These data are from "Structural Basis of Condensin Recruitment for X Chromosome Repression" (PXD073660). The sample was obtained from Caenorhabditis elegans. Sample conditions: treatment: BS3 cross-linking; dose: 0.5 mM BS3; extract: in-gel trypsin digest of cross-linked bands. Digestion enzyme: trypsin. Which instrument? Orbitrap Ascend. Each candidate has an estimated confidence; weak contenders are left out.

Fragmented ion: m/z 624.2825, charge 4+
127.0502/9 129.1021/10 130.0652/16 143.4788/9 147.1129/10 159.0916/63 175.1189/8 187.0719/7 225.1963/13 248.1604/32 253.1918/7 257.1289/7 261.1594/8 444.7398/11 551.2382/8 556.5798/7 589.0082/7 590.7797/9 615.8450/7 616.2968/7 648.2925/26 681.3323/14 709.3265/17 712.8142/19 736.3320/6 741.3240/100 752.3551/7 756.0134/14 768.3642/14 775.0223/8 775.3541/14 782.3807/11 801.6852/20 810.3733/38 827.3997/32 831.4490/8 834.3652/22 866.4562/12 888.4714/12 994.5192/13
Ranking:
#1 [+57.0215]-NGIRAEEWGEDDEAIM[+15.9949]KNDTK - 45%
#2 NGIRAE[+57.0215]EWGEDDEAIM[+15.9949]KNDTK - 30%
#3 NGIRAEE[+57.0215]WGEDDEAIM[+15.9949]KNDTK - 5%
The fragments leave the site open.
Neutral mass: 2493.101 Da
Assignments, assuming the first: {"741.3240": "y13++", "159.0916": "imm. W", "810.3733": "b7-NH3", "827.3997": "b7", "248.1604": "y2", "648.2925": "y11++", "834.3652": "y14++", "712.8142": "y12++", "709.3265": "y13-CH4SO++", "775.3541": "y20+++ M+1", "756.0134": "y19+++", "681.3323": "b6-NH3", "147.1129": "y1", "129.1021": "y1-H2O", "590.7797": "y10++", "775.0223": "y20+++", "752.3551": "y6", "556.5798": "y14+++", "616.2968": "y11-CH4SO++", "187.0719": "GE internal"}